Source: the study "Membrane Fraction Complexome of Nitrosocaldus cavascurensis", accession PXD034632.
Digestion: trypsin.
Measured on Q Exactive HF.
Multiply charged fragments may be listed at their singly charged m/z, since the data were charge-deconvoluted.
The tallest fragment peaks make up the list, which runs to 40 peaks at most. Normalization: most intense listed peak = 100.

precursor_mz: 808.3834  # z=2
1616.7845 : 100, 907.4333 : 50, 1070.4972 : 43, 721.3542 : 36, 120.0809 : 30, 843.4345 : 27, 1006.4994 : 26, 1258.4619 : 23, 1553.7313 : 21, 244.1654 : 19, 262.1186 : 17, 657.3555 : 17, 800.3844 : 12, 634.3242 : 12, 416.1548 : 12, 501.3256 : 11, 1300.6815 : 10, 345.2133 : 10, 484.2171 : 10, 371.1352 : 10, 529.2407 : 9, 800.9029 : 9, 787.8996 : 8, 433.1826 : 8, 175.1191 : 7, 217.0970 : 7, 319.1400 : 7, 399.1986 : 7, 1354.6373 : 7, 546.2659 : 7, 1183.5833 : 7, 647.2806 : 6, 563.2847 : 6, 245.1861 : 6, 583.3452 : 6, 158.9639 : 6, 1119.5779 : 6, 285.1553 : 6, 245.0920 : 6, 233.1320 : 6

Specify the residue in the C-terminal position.
Lysine, symbol K.

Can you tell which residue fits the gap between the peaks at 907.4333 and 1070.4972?
The difference is 163.0639, which corresponds to tyrosine (Y), residue mass 163.0633.

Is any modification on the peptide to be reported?
Yes, record oxidation on M11.

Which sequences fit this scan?
FNGNLYWSAAM[+15.9949]TPK
Certainty: very strong, 99%

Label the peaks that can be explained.
120.0809 imm(F); 244.1654 y2; 245.0920 b2-NH3; 262.1186 b2; 285.1553 internal GNL; 319.1400 b3; 345.2133 y3; 399.1986 internal NGNL; 416.1548 b4-NH3; 433.1826 b4; 529.2407 b5-NH3; 546.2659 b5; 563.2847 y5; 634.3242 y6; 657.3555 y7-CH4SO; 721.3542 y7; 843.4345 y8-CH4SO; 907.4333 y8; 1006.4994 y9-CH4SO; 1070.4972 y9; 1119.5779 y10-CH4SO; 1183.5833 y10; 1354.6373 y12

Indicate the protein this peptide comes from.
Uncharacterized protein (NCAV_0122, A0A2K5ANV6), residues 405 to 418.

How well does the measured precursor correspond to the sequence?
The computed m/z is 808.3823; the error is therefore +1.4 ppm.

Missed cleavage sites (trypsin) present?
Count: 0.